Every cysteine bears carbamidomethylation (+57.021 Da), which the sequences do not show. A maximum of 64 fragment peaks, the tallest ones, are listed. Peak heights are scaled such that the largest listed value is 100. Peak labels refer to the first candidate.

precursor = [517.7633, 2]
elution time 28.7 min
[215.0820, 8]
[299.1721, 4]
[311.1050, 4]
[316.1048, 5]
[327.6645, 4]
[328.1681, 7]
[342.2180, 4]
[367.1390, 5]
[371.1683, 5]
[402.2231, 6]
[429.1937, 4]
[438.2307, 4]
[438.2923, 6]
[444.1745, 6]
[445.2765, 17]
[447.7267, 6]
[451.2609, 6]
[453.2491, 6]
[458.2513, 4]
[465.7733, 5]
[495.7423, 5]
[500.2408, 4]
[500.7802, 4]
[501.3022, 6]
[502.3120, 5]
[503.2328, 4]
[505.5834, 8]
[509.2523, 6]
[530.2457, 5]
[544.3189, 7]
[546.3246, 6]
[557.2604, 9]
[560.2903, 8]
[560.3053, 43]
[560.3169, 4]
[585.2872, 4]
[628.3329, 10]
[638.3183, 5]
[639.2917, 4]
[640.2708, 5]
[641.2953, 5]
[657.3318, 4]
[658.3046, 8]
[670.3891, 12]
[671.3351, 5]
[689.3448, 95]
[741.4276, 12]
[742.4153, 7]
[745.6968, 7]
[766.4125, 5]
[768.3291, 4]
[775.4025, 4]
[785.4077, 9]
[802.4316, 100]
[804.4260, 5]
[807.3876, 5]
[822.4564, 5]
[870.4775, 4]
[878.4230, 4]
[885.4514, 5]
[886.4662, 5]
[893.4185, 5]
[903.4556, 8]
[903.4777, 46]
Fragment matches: 215.0820 b2-18, 299.1721 int AQV, 328.1681 b3-18, 444.1745 int EDAQ, 445.2765 y4, 509.2523 p-17(2+), 560.3053 y5, 671.3351 y6-18, 689.3448 y6, 785.4077 y7-17, 802.4316 y7, 903.4777 y8
Interpretation: MTLEDAQVK
Assignment confidence: confident
Runners-up: none close
Modifications: none
Formula: C43H75N11O16S
Precursor mass error: +0.6 ppm
Matched intensity: 54%
Bonds covered: 5 of 8
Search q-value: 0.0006
Protein match: Phosphoserine phosphatase (NEF87_004048, A0ABY6HWM6)
Protein positions: 369-377
Taxon: Candidatus Lokiarchaeum
Residues the ladder does not order: A6-K9

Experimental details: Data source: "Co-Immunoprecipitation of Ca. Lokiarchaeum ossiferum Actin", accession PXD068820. Species sampled: Candidatus Lokiarchaeum ossiferum. Sample details: material: formaldehyde-crosslinked cell lysate; treatment: IgG beads (control); extract: immunoprecipitation, on-bead digest. Proteins were subjected to digestion with trypsin. Instrument for these spectra: timsTOF HT.